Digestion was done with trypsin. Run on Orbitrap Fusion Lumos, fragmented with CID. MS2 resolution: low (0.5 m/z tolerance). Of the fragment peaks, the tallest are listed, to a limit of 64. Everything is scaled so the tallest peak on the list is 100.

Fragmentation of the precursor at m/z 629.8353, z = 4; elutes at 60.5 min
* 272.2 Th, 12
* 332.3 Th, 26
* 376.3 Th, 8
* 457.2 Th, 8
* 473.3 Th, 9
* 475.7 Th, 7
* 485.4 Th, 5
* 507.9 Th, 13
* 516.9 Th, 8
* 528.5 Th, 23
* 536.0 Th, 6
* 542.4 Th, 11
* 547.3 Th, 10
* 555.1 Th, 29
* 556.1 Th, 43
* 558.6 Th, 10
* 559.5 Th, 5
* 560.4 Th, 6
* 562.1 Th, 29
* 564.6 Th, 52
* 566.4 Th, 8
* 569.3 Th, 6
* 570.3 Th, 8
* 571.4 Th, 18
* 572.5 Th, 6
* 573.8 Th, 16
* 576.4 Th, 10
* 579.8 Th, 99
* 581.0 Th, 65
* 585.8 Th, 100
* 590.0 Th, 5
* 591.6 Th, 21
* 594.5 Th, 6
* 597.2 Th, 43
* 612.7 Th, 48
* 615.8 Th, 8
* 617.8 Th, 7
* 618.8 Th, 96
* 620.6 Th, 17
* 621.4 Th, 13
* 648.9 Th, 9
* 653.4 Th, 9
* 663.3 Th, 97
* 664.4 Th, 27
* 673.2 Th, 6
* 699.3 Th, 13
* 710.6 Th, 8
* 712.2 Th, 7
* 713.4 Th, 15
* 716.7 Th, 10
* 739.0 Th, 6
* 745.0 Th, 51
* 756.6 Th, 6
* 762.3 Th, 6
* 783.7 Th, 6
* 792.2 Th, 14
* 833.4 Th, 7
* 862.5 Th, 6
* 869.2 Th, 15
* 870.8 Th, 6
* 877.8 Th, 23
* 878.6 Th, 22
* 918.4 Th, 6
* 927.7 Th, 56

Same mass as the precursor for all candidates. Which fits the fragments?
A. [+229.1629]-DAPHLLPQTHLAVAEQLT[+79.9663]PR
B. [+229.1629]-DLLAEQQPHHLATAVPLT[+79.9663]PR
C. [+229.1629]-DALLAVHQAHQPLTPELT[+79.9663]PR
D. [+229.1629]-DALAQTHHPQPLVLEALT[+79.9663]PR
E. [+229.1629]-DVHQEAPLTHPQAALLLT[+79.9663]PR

The answer is B. The b and y ion matches total 6 for A, 18 for B, 10 for C, 8 for D and 10 for E.

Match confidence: good, 90%
Explained peaks: b14^3 585.8, y5 663.3, b15^3 618.8, b15^2 927.7, y5^2 332.3, b12^3 528.5, b14^2 877.8, b3 571.4, b14-18^2 869.2, b12^2 792.2, y2 272.2, y4 566.4, y7 833.4, y6 762.3, b11^2 756.6, b3 isotope 572.5